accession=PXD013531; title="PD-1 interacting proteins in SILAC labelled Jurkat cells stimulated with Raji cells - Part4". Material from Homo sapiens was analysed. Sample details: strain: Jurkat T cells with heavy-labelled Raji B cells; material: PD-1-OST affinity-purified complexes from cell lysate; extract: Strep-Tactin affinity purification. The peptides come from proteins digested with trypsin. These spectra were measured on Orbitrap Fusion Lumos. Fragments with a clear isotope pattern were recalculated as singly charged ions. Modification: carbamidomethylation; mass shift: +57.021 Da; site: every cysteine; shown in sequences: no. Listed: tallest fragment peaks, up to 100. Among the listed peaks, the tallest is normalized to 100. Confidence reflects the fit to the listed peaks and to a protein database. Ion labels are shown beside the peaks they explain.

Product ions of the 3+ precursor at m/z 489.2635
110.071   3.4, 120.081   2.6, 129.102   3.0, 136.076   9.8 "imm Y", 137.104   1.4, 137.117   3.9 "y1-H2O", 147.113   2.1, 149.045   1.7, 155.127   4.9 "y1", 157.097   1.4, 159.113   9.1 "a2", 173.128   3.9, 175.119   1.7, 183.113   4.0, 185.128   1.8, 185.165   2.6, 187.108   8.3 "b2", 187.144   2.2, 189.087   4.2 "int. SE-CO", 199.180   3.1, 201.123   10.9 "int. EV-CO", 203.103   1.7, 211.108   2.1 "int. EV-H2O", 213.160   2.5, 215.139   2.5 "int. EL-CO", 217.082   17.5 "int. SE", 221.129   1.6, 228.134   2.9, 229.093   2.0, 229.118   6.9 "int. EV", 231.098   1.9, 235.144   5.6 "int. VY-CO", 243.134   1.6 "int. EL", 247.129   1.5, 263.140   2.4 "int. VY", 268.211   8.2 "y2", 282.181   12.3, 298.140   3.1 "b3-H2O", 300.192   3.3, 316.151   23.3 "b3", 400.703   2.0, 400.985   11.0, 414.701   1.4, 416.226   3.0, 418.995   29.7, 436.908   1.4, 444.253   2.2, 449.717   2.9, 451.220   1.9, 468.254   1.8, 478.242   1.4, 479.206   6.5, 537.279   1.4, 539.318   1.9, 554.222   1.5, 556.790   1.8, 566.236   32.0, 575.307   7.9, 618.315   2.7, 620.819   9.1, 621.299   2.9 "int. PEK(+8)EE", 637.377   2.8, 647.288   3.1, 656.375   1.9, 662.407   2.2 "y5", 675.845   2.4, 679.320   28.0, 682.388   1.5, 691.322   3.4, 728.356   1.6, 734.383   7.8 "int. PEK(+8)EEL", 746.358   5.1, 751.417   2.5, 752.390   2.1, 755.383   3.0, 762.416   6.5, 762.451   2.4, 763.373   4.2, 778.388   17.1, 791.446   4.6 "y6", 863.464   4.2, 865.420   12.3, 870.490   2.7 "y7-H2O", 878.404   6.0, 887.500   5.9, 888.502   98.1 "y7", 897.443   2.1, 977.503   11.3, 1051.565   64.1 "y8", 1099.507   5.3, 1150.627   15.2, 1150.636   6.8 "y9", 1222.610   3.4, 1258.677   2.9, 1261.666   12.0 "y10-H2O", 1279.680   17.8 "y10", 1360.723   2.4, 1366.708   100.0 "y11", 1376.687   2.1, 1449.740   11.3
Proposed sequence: VSEVYPEK(+8)EELK(+8) (confident, 99%)
Mods: a heavy SILAC label on K8 and a heavy SILAC label on K12
Formula: C53[13C]12H104N10[15N]4O23
Calculated mass: 1464.7683 Da
Precursor error: +0.3 ppm
Bond coverage: 9 of 11
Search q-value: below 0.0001
From protein: Solute carrier family 2, facilitated glucose transporter member 5 (SLC2A5, P22732)
Protein positions: 481-492
Precursor neutral mass: 1464.769 Da
Residues whose order the peaks leave open: K8-E10